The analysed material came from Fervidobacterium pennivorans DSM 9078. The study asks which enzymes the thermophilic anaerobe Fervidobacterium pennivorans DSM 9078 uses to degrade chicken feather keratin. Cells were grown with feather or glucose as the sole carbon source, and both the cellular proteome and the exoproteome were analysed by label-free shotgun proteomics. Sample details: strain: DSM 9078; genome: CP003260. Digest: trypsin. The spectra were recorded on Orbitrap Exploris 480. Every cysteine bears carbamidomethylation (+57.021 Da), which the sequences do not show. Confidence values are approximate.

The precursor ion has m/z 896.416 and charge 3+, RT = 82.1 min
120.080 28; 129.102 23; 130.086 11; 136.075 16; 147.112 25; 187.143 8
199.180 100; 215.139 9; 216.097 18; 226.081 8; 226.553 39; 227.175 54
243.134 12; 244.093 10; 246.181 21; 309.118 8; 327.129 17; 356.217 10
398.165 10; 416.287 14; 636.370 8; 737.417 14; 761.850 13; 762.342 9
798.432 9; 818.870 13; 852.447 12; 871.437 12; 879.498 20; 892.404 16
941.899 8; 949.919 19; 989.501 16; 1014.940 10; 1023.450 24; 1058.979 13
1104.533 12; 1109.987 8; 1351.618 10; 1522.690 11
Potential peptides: {"LLENTAFDFNGNGW(kyn)DHDTGYGLVK": 0.85}
Mods: oxidation to kynurenine on W14; Theoretical neutral mass: 2686.2300 Da; Cleavages seen: 17 of 23; Protein match: Fervidolysin (fls, Q93LQ6); Location: 437-460; Protein's organism: Fervidobacterium pennivorans; Neutral mass: 2686.226 Da; Order not shown by the fragments: N4-T5, G11-N12, G13-W14, G19-Y20, G21-L22
What each peak is:
m/z 120.08: imm F
m/z 129.10: y1-H2O
m/z 130.09: y1-NH3
m/z 136.08: imm Y
m/z 147.11: y1
m/z 199.18: a2
m/z 215.14: int(LE-CO)
m/z 216.10: int(NT)
m/z 226.08: int(EN-H2O)
m/z 227.18: b2
m/z 243.13: int(LE)
m/z 244.09: int(EN)
m/z 246.18: y2
m/z 356.22: b3
m/z 416.29: y4
m/z 636.37: y6
m/z 737.42: y7
m/z 761.85: y14²⁺
m/z 818.87: y15²⁺
m/z 852.45: y8
m/z 892.40: y16²⁺
m/z 949.92: y17²⁺
m/z 989.50: y9
m/z 1014.94: y18-NH3²⁺
m/z 1023.45: y18²⁺
m/z 1058.98: y19²⁺
m/z 1104.53: y10
m/z 1351.62: y12
m/z 1522.69: y14